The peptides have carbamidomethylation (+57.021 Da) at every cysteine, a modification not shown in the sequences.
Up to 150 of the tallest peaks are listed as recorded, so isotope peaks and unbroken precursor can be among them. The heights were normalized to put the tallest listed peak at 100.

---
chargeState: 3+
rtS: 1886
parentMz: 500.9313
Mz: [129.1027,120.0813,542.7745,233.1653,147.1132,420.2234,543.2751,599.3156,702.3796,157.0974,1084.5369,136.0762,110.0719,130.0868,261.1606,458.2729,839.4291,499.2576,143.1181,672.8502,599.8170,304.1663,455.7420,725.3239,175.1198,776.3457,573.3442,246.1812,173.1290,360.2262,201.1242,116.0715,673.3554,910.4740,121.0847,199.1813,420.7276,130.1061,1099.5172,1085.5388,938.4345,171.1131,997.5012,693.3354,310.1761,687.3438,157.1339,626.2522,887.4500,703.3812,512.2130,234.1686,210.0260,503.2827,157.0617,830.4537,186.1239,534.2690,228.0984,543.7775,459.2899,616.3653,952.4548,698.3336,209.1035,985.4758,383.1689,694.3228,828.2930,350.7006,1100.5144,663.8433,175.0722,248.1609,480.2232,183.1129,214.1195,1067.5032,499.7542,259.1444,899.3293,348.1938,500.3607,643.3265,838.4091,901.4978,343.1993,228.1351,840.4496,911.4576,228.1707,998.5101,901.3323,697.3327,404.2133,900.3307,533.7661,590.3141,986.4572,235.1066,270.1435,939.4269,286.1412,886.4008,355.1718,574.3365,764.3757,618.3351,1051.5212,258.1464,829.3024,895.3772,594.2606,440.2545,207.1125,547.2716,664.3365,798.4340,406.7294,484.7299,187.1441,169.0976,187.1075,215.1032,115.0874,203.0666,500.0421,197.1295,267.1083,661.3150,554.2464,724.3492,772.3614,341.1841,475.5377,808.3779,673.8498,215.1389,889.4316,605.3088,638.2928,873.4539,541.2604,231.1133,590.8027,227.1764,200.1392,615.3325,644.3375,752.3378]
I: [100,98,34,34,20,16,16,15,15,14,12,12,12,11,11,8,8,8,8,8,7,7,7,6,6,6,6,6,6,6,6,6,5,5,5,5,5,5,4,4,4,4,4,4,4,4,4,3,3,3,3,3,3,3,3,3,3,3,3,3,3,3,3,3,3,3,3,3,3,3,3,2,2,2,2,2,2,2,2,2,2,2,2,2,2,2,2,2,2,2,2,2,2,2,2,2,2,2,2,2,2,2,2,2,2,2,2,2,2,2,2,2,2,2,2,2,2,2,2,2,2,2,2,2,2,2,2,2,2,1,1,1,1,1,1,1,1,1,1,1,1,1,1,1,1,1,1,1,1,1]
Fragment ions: imm H = 110.0719, imm F = 120.0813, imm F 13C = 121.0847, a2 = 129.1027, y1-NH3 = 130.0868, a2 13C = 130.1061, y1 = 147.1132, SS-H2O internal = 157.0617, b2 = 157.0974, LS-CO internal = 173.1290, SS internal = 175.0722, LS-H2O internal = 183.1129, NV-CO internal = 186.1239, LS internal = 201.1242, AH internal = 209.1035, NV internal = 214.1195, y2-H2O = 228.1707, FL-CO internal = 233.1653, FL-CO internal 13C = 234.1686, y2 = 246.1812, FL internal = 261.1606, HE internal = 267.1083, b3 = 304.1663, y3-NH3 = 343.1993, FLS internal = 348.1938, y3 = 360.2262, SSAH internal = 383.1689, y7^2 = 420.2234, y7^2 13C = 420.7276, y8^2 = 455.7420, y4 = 459.2899, HENV internal = 480.2232, y9^2 = 499.2576, y10-H2O^2 = 533.7661, y10^2 = 542.7745, y10^2 13C = 543.2751, y10^2 13C2 = 543.7775, y11-H2O^2 = 590.3141, y11-NH3^2 = 590.8027, y11^2 = 599.3156, y11^2 13C = 599.8170, y12-H2O^2 = 663.8433, y12-NH3^2 = 664.3365, y12^2 = 672.8502, y12^2 13C = 673.3554, y6 = 702.3796, y6 13C = 703.3812, y8 = 910.4740, y9 = 997.5012, y9 13C = 998.5101, y10 = 1084.5369, y10 13C = 1085.5388
Best match: GVFLSSAHENVNVK
Certainty: 99%
Close rivals: none close
Calculated mass: 1499.7732 Da | Mass error: -0.8 ppm | Matched intensity: 68% | Protein: RRM domain-containing protein (FUG_LOCUS18696, A0A4U9FDU9) | Protein positions: 67-80 | Precursor neutral mass: 1499.772 Da | Order not fixed by the main ion series: G1-V2, E9-N10

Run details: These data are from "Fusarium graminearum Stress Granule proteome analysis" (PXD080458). The sample derives from Fusarium graminearum. Recorded for this sample: extract: stress granule-enriched fraction. Cleaved with trypsin. The instrument was Q Exactive.